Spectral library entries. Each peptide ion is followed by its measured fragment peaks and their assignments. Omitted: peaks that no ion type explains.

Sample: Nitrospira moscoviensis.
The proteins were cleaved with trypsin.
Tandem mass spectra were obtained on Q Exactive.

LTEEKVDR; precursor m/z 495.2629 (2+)
72.081 136 V immonium
74.060 74 T immonium
84.045 97 E-H2O immonium
84.081 721 K-NH3 immonium
86.096 999 L/I immonium
102.055 113 E immonium
112.087 150 R-NH3 immonium
158.091 68 y1-NH3+
175.118 596 y1+
187.143 314 a2+
197.127 190 b2-H2O+
203.102 115 int. TE-CO
215.138 114 b2+
231.097 102 int. TE
259.157 61 y4++
290.143 81 y2+
314.671 110 y5-H2O++
323.678 90 y5++
379.193 364 y6-H2O++
389.211 111 y3+
429.718 73 y7-H2O++
438.722 393 y7++
517.307 236 y4+
628.336 80 y5-H2O+
646.345 437 y5+
775.388 327 y6+
876.428 188 y7+
Est. probability: 0.99